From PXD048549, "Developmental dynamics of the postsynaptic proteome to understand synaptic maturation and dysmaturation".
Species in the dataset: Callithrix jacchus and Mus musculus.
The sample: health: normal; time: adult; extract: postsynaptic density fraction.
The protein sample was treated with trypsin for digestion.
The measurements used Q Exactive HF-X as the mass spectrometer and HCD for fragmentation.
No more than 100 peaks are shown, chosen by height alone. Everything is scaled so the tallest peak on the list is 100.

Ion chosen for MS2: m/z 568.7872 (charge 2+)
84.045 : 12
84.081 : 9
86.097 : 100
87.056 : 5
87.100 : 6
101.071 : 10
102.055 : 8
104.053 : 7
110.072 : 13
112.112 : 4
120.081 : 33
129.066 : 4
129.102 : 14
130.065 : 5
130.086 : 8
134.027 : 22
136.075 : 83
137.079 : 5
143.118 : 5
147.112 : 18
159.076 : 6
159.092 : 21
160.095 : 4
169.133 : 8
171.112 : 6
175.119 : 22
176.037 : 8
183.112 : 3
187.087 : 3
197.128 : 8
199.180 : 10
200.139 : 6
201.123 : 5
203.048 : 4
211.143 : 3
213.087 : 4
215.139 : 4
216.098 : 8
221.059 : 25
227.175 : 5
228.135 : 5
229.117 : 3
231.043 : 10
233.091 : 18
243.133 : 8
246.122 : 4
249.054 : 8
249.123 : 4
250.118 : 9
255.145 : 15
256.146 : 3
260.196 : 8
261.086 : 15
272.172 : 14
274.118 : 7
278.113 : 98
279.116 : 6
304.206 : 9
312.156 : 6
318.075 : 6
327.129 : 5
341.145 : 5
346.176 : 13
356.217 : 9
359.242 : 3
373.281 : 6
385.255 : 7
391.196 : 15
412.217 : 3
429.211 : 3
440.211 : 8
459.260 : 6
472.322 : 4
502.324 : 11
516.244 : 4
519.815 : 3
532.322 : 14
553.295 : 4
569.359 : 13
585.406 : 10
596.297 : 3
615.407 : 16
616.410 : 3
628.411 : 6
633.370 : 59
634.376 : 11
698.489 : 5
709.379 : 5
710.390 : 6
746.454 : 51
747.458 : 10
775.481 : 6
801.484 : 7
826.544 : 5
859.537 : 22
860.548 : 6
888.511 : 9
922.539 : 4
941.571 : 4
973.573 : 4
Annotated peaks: 147.112 y1, 260.196 y2, 373.281 y3, 502.324 y4, 615.407 y5, 801.484 y6, 888.511 y7, 249.054 b2, 129.102 y1-H2O, 130.086 y1-NH3, 231.043 b2-H2O, 318.075 b3-H2O, 134.027 a1, 221.059 a2, 356.217 internal IEL, 429.211 internal WIE, 516.244 internal SWIE, 84.045 imm. E-H2O, 84.081 imm. K-NH3, 86.097 imm. L/I, 102.055 imm. E, 159.092 imm. W, 87.100 imm. L/I M+1, 160.095 imm. W M+1, 616.410 y5 M+1
Peptide candidates:
1. C(cm)SSWIELIK, 99%
Modified residues: carboxymethylation on C1
Formula: C51H81N11O16S
Share of listed intensity explained: 30%
Bonds covered: 7 of 8
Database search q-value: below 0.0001
Protein: C2 domain-containing protein 5 (C2CD5, A0A5F4VT06)
Location: 938-946
Neutral mass: 1135.560 Da
Residues the ladder does not order: C1-S2
Probable co-eluting peptide: YNIITFLPR (2+, m/z 568.83): 175.119 y1, 272.172 y2, 278.113 b2, 385.255 y3, 391.196 b3, 532.322 y4, 633.370 y5, 746.454 y6, 859.537 y7